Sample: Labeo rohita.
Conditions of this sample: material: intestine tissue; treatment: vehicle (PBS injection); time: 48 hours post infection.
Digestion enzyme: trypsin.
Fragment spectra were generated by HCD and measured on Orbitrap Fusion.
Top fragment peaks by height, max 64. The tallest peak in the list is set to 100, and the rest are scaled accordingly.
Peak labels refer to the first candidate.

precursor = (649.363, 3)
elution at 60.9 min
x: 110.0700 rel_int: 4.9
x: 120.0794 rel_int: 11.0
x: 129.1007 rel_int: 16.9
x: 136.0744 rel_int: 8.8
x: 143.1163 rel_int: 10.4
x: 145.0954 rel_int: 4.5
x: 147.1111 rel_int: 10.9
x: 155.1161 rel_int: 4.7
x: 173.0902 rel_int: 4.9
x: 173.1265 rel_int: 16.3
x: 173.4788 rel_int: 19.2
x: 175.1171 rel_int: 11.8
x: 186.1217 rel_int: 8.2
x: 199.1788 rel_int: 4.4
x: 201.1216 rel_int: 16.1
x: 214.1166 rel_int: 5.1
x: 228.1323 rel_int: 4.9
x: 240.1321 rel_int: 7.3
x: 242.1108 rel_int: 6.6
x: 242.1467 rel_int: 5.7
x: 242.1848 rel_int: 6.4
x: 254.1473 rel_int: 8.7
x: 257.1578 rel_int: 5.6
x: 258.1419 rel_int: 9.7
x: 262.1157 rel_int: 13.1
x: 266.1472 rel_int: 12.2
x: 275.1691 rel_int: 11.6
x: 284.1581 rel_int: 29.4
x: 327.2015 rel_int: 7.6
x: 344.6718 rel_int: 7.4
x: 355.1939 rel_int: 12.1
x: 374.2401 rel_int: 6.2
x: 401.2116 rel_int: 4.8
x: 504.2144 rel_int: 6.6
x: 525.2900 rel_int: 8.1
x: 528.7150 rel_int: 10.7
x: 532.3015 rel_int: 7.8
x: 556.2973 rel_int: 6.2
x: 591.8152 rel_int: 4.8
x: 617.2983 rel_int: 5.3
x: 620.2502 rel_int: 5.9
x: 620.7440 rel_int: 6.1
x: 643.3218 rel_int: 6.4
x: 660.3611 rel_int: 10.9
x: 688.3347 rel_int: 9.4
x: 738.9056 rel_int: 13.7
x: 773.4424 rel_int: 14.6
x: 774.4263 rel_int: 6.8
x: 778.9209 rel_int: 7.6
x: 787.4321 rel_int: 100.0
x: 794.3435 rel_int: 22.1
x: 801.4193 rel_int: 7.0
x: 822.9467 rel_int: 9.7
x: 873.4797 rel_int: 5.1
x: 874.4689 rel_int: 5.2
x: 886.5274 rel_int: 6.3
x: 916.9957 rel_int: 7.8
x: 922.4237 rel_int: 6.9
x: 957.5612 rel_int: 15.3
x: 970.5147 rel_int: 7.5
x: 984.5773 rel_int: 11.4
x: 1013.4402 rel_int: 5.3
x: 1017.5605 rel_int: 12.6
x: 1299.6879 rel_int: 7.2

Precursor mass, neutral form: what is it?
The value is 1945.067 Da, the product of (m/z − 1.00728) and 3.

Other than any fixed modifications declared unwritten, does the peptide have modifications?
None to report.

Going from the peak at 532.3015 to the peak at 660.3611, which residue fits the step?
gap=128.0596; residue=glutamine (Q); residue mass=128.0586

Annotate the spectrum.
{"y1 +K": 147.11, "y2 +Q": 275.17, "y3 +V": 374.24, "y5 +SA": 532.30, "y6 +Q": 660.36, "y7 +L": 773.44, "y8 +I": 886.53, "y9 +A": 957.56, "y14²⁺": 738.91, "y15²⁺ +P": 787.43, "y16²⁺ +A": 822.95, "y17²⁺ +T": 873.48, "y18²⁺ +S": 917.00, "b2 +LS": 201.12, "y1-H2O": 129.10, "y2-H2O": 257.16, "y2-NH3": 258.14, "y15-NH3²⁺": 778.92, "b3-H2O": 284.16, "b4-H2O": 355.19, "a2": 173.13, "int. TA-CO": 145.10, "int. TA": 173.09, "int. VQ": 228.13, "int. LQ": 242.15, "int. APP": 266.15, "int. PPDGH": 504.21, "int. PPDGHI": 617.30, "imm H": 110.07}

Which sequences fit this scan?
  LSTAPPDGHIAILQSAVQK [99%]